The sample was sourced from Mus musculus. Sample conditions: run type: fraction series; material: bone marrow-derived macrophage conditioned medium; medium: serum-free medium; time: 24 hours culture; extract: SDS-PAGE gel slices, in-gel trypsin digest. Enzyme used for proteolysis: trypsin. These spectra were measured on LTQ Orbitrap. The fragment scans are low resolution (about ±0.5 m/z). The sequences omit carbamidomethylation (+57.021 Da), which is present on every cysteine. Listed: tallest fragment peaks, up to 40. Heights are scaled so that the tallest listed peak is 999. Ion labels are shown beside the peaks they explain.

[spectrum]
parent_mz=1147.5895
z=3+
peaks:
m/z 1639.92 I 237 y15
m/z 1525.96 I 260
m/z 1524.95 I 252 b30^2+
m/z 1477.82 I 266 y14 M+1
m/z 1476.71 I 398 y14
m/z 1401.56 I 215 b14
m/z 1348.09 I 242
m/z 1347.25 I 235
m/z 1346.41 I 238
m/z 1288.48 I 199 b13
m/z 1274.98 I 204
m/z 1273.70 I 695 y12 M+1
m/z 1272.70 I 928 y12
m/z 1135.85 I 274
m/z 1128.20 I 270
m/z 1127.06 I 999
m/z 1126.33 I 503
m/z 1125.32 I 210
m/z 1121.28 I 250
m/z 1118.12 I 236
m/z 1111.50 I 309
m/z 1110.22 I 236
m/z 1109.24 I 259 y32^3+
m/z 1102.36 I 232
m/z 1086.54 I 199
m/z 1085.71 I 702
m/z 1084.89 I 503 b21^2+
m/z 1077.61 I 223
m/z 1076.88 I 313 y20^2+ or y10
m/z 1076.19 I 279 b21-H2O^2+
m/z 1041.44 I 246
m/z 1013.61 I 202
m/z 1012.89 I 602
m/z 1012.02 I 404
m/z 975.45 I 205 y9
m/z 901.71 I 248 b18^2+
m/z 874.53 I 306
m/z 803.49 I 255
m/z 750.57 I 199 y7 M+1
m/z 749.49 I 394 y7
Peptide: DSAGQKGTGKWTAISALEYGM(+15.99)PVTLIGEAVFAR
Conf.: 90%
Other candidates: none found
Calculated monoisotopic mass: 3439.7446 Da; Precursor mass error: +0.6 ppm; Cleavages seen: 9 of 32; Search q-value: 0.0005